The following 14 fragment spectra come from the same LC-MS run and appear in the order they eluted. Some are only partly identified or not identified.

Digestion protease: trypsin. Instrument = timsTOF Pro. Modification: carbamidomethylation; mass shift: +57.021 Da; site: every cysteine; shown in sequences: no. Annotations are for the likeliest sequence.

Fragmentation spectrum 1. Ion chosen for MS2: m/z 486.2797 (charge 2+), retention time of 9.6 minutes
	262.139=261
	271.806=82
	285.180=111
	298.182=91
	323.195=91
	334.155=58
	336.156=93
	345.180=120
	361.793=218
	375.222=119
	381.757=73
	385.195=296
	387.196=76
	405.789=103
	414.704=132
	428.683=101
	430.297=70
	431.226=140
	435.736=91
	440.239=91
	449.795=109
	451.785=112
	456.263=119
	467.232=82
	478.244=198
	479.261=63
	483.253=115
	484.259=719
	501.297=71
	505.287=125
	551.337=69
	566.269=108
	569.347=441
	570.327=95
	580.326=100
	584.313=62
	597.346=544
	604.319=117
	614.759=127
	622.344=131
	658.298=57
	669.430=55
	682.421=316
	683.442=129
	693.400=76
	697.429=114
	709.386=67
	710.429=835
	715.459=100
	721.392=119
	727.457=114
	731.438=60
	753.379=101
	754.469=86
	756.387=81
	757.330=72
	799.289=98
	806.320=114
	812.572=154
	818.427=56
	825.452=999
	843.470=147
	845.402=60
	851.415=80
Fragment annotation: nothing assigned
Candidate sequences: not identified

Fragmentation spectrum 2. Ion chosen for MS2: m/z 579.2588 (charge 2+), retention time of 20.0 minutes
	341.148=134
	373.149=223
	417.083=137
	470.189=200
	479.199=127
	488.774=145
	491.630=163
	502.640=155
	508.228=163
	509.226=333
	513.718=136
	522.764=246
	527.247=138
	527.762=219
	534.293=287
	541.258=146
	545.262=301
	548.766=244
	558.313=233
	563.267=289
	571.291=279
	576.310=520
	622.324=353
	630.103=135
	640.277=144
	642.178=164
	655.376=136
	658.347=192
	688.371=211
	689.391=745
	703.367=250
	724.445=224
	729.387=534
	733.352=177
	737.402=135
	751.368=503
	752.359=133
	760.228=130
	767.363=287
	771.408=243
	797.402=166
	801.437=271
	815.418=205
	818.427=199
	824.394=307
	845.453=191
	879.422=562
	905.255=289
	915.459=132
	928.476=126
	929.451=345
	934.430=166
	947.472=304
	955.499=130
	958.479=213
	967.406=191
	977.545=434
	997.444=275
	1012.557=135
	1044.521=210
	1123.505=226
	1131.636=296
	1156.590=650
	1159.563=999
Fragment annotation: nothing assigned
Candidate sequences: no confident match

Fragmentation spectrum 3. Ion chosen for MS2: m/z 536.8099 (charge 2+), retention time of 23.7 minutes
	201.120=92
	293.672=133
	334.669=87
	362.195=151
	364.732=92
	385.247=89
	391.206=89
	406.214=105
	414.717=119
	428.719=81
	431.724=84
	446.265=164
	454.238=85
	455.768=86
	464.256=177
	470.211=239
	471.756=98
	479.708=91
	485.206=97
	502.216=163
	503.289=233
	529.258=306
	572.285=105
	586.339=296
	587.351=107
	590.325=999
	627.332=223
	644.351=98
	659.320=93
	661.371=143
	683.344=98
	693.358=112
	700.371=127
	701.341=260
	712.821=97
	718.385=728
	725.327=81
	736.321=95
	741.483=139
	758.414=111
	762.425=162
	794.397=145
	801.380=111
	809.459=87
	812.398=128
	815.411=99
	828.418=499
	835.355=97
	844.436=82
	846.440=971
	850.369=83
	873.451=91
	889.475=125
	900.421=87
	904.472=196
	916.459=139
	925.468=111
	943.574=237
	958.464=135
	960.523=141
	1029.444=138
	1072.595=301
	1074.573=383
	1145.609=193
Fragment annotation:
  446.27 y4
  503.29 y5
  590.33 y6
  718.39 y7
  846.44 y8
  700.37 y7-H2O
  828.42 y8-H2O
  414.72 y8-H2O++
  471.76 y9-NH3++
Candidate sequences:
  LLQQSGTLGR (prob. 90%)
Chemical formula: C45H81N15O15
Bond coverage: 5 of 9

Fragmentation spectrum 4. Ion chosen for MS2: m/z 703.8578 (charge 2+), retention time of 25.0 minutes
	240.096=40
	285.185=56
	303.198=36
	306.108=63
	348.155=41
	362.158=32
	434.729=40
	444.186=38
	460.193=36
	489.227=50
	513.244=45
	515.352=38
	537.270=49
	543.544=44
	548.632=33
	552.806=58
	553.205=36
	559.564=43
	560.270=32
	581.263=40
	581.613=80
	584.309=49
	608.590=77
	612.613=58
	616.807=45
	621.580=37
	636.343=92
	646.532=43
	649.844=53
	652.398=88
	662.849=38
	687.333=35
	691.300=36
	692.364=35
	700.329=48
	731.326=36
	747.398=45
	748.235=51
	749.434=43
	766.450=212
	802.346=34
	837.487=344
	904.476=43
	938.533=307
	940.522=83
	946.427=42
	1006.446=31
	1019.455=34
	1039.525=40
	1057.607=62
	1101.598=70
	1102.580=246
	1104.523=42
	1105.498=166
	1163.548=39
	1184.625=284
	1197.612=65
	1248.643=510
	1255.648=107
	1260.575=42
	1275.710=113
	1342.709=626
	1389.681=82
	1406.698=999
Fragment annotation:
  303.20 y3
  515.35 y5
  652.40 y6
  766.45 y7
  837.49 y8
  938.53 y9
  1101.60 y10
  1248.64 y11
  306.11 b3
  1104.52 b10
  581.26 b11++
  1260.58 b12
  749.43 y7-NH3
  1184.63 y11-CH4SO
  691.30 b7-CH4SO
  1406.70 precursor
Candidate sequences:
  SAM(ox)YTANHLVGVK (prob. 99%)
Chemical formula: C61H99N17O19S
Bond coverage: 10 of 12

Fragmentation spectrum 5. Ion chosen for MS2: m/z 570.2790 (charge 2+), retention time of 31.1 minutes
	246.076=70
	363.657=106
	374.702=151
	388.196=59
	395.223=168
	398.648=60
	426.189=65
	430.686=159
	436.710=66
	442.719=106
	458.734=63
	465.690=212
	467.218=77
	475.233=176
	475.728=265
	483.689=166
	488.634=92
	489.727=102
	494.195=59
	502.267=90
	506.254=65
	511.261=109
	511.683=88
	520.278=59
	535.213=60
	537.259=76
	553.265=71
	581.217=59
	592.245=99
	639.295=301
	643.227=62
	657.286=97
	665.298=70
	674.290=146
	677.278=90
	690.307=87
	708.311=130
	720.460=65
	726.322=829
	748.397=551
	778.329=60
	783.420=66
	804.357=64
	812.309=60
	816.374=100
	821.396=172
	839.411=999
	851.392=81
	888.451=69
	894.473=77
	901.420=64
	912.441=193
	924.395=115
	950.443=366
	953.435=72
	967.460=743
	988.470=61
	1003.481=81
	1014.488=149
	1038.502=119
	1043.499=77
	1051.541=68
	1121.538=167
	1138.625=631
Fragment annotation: nothing assigned
Candidate sequences: unknown

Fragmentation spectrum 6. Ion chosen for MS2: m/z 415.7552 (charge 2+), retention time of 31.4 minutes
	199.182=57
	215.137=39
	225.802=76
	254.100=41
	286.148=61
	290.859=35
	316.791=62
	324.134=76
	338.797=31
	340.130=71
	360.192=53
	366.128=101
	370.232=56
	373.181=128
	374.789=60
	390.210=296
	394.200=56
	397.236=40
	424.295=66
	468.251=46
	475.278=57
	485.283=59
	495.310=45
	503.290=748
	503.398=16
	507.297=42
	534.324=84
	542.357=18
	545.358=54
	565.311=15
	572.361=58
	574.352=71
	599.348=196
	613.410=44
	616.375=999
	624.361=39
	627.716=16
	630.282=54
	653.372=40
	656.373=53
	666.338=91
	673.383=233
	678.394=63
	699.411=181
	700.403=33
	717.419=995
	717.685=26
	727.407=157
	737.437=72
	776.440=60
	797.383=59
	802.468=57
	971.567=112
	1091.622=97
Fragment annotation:
  390.21 y3
  503.29 y4
  616.38 y5
  717.42 y6
  215.14 b2
  286.15 y2-NH3
  373.18 y3-NH3
  485.28 y4-H2O
  599.35 y5-NH3
  699.41 y6-H2O
  700.40 y6-NH3
Candidate sequences:
  LTLLSQR (prob. 80%)

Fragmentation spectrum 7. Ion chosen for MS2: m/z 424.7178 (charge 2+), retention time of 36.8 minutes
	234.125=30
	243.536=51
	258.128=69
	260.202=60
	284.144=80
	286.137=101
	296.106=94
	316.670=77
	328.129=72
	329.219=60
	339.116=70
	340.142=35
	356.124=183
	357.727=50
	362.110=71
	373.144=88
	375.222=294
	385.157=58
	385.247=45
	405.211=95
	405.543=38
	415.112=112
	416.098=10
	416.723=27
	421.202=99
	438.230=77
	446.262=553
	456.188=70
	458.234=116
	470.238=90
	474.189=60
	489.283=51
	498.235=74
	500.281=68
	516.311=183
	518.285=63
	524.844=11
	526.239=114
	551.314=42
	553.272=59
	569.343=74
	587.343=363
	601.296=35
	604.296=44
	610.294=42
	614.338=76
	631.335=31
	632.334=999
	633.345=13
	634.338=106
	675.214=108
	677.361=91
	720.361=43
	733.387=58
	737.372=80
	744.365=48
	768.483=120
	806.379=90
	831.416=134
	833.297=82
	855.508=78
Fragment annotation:
  260.20 y2
  375.22 y3
  446.26 y4
  632.33 y5
  316.67 y5++
  733.39 y6
  474.19 b4
  614.34 y5-H2O
  385.16 b3-H2O
  456.19 b4-H2O
Candidate sequences:
  DTWADLK (prob. 55%)

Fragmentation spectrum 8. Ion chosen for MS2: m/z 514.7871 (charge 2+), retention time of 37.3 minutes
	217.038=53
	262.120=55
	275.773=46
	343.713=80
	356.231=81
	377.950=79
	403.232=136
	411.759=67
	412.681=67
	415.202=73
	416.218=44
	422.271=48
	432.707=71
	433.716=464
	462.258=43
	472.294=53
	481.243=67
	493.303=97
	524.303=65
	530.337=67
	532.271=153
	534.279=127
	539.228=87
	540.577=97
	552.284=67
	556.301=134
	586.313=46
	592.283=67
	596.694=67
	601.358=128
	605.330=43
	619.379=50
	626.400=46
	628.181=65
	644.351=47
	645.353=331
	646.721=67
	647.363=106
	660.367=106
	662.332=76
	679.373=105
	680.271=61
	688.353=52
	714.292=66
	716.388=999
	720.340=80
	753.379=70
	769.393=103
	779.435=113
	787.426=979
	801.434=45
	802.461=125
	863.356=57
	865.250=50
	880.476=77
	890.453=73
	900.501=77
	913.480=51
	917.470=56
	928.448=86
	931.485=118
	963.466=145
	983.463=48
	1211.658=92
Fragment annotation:
  403.23 y5
  532.27 y6
  645.35 y7
  716.39 y8
  787.43 y9
  900.50 y10
  679.37 b8-H2O
Candidate sequences:
  GALAAIEAAGGK (prob. 98%)
Chemical formula: C44H77N13O15
Bond coverage: 6 of 11

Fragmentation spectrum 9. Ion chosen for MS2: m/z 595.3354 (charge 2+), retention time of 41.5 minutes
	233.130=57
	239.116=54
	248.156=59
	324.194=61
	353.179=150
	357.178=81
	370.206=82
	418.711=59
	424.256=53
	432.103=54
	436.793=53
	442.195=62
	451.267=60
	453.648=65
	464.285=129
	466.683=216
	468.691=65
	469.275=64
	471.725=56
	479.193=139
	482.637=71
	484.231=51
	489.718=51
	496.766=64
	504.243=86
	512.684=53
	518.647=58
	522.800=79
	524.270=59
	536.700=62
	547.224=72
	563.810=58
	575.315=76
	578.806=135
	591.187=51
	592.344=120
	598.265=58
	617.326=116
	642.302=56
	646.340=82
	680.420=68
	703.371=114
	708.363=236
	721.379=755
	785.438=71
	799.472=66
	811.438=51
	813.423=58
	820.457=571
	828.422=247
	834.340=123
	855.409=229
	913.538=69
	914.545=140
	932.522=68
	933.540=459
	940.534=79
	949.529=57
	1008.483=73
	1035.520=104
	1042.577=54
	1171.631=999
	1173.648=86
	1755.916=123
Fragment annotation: nothing assigned
Candidate sequences: unknown

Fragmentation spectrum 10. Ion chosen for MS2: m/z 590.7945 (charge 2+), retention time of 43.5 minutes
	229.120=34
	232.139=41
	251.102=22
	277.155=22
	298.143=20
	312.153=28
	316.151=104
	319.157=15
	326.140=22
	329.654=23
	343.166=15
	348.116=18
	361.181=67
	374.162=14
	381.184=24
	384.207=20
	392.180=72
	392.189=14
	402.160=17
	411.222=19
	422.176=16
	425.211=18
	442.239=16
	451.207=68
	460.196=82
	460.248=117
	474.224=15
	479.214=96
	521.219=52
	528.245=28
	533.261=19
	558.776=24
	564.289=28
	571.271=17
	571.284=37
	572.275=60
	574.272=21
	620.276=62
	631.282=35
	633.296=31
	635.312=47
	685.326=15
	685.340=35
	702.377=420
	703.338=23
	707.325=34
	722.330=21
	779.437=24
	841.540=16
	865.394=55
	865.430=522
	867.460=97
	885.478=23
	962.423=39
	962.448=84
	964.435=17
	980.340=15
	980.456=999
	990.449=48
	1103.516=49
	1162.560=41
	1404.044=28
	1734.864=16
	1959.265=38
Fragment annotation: nothing assigned
Candidate sequences: none found

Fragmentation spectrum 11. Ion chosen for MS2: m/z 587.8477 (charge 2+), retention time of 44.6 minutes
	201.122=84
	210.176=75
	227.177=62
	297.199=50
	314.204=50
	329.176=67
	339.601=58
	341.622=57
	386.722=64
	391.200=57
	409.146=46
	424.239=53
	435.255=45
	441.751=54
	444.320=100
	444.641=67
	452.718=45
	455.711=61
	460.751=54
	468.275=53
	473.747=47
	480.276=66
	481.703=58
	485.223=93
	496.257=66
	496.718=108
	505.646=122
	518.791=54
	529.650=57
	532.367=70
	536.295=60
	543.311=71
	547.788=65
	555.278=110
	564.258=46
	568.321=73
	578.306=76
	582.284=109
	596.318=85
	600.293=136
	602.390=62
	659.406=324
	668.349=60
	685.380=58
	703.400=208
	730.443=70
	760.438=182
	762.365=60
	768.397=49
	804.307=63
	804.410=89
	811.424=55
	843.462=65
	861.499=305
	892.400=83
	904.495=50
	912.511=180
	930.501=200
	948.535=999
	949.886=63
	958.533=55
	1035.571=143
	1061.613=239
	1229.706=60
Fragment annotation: nothing assigned
Candidate sequences: no confident match

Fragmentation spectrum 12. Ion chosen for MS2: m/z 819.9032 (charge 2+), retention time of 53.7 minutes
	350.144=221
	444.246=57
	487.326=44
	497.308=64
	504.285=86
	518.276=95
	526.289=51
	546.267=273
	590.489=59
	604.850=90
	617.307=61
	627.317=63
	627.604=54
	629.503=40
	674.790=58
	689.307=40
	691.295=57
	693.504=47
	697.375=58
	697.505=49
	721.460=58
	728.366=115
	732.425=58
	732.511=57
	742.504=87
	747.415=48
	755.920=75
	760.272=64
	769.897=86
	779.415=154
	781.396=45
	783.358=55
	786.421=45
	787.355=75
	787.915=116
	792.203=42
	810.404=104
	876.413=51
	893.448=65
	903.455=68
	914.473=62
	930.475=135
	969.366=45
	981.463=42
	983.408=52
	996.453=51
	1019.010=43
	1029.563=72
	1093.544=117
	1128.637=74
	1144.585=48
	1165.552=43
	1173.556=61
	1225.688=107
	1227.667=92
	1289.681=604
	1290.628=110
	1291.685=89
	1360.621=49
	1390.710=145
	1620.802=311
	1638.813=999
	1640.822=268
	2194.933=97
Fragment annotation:
  504.29 y4
  893.45 y7
  1093.54 y9
  1289.68 y11
  1390.71 y12
  350.14 b3
  546.27 b5
  876.41 y7-NH3
  1029.56 y9-CH4SO
  1128.64 y10-CH4SO
  1225.69 y11-CH4SO
  627.32 b6-H2O
  728.37 b7-H2O
  787.92 precursor-CH4SO++
  1638.81 precursor
  526.29 internal-PVVTE
Candidate sequences:
  (pyro)-QHTPVVTEIM(ox)PLM(ox)K (prob. 60%)

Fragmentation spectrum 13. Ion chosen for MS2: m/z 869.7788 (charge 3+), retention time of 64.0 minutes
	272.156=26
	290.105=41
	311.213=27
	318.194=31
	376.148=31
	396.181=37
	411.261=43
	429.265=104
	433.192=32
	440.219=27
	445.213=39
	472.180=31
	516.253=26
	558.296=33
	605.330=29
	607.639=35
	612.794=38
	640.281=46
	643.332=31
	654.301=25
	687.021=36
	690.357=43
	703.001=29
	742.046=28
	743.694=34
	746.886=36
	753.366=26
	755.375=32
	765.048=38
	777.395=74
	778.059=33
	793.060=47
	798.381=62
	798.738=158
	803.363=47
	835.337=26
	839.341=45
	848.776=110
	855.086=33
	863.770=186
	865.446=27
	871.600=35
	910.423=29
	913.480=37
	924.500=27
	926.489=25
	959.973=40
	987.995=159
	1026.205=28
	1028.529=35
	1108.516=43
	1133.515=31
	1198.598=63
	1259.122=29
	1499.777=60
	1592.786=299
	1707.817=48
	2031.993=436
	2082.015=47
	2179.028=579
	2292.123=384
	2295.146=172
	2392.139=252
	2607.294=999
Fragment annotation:
  640.28 y6
  910.42 y9
  1108.52 y11
  1592.79 y15
  1707.82 y16
  988.00 y19++
  2031.99 y20
  2179.03 y21
  2292.12 y22
  429.27 b4
  690.36 b7
  1499.78 b14
  411.26 b4-H2O
  558.30 b5-H2O
  863.77 precursor-H2O+++
  2607.29 precursor
Candidate sequences:
  TLTLM(ox)GGPIDTRLNPTGVNDYASGK (prob. 90%)
Chemical formula: C111H183N31O39S
Bond coverage: 10 of 24

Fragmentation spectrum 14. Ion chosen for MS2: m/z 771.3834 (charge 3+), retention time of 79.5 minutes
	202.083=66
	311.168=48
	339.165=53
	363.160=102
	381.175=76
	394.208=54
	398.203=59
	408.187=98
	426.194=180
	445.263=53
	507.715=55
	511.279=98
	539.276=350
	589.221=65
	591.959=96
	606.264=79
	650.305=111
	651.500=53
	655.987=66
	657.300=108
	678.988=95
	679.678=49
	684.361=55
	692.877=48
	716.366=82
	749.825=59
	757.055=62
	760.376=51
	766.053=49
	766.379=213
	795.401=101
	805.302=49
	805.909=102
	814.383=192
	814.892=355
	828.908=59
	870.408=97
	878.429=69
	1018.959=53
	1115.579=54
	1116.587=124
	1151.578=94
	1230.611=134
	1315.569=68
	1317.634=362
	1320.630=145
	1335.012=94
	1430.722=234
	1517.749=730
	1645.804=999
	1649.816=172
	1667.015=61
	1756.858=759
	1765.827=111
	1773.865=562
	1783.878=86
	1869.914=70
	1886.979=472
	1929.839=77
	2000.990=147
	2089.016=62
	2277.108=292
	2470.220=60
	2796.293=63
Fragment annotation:
  1115.58 y10
  1230.61 y11
  1317.63 y12
  1430.72 y13
  1517.75 y14
  1645.80 y15
  1773.87 y16
  1886.98 y17
  2000.99 y18
  426.19 b4
  539.28 b5
  795.40 b7
  814.89 y15-NH3++
  1756.86 y16-NH3
  878.43 y16-H2O++
  1869.91 y17-NH3
  408.19 b4-H2O
  650.31 b6-NH3
  398.20 a4
  202.08 internal-SN
Candidate sequences:
  (pyro)-QISNLQQSISDAEQRGENALK (prob. 90%)
Chemical formula: C95H158N30O37
Bond coverage: 9 of 20